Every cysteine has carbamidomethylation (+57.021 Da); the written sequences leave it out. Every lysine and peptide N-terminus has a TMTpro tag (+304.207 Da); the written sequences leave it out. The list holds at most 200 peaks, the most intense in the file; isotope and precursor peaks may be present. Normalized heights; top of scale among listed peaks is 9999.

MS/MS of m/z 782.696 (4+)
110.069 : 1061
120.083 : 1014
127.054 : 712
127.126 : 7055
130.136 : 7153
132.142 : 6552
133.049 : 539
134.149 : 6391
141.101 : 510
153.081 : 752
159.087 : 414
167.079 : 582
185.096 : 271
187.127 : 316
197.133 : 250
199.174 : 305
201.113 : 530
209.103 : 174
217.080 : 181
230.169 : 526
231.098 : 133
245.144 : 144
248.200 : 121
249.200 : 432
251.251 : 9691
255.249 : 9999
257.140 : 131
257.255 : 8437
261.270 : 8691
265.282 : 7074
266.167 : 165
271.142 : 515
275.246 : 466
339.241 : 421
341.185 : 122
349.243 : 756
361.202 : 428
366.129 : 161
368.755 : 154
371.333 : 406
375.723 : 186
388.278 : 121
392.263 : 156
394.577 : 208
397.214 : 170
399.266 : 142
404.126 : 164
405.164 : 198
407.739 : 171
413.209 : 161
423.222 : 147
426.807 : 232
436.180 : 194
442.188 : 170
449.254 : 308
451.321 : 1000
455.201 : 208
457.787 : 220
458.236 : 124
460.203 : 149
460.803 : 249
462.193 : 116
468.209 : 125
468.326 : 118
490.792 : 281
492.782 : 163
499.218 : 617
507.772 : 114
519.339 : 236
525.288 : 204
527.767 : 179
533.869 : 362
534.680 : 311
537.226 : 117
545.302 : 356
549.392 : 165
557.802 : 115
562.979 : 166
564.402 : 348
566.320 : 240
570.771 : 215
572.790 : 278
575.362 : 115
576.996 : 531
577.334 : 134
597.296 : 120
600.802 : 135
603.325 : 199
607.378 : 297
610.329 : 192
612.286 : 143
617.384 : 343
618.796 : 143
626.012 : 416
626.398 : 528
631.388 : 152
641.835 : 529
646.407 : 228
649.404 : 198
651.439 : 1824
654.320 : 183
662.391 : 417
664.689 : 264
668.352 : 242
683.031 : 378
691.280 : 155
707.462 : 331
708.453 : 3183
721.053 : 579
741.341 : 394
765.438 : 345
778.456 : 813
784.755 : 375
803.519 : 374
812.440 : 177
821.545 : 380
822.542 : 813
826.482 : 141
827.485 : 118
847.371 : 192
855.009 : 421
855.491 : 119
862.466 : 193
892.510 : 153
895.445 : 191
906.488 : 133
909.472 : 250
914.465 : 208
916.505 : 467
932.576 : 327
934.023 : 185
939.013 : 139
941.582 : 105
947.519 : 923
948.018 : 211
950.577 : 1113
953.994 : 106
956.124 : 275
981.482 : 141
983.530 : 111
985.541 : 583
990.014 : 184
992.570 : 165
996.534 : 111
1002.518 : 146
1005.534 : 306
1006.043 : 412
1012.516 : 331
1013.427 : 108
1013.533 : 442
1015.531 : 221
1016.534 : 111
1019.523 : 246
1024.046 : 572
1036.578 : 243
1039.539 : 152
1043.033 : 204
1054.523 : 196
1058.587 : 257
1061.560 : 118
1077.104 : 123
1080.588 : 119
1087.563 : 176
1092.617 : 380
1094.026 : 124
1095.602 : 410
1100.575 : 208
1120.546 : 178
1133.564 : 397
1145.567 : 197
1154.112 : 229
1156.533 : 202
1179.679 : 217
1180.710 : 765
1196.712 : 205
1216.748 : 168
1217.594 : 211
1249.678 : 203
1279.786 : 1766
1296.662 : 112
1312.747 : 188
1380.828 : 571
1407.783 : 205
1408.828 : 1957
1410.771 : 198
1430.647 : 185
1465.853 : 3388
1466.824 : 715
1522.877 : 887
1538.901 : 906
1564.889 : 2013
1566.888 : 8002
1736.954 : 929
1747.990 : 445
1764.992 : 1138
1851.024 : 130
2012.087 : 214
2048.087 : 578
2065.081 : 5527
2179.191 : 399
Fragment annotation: y1 (451.32), y2 (564.40), y3 (651.44), y4 (708.45), y5 (821.55), y6 (950.58), b5 (1180.71), b6 (1279.79), b7 (1408.83), b8 (1465.85), b9 (1566.89), b11 (1764.99), b12++ (947.52), b14 (2065.08), b16++ (1154.11), y5-H2O (803.52), y6-H2O (932.58), y18-NH3++ (1087.56), b3-NH3++ (460.80), b6-H2O++ (631.39), b11-NH3 (1747.99), b12-NH3++ (939.01), b14-NH3 (2048.09), b14-H2O++ (1024.05), b15-H2O++ (1080.59), a7 (1380.83), a9 (1538.90), int PTEN (442.19), reporter (127.13), reporter (130.14), reporter (132.14), reporter (134.15), b12++ M+1 (948.02)
Assignment: IKSENVEGTPTENGLELGSLK
How sure: 99%
Could also be: n/a
Calculated mass: 3126.7594 Da
Intensity explained: 41%
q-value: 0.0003
Source protein: DNA topoisomerase 2-alpha (TOP2A, P41515)
Residues: 1234-1254

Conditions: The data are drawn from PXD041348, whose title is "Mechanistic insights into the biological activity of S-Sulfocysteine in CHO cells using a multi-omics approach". The sample was taken from Cricetulus griseus. Sample conditions: run type: fraction series; strain: CHO-K1 GS; material: cells; extract: tryptic peptides, high pH reversed-phase fraction; fraction: fraction 3. The digesting enzyme was trypsin. The experiment used timsTOF Pro as its mass spectrometer.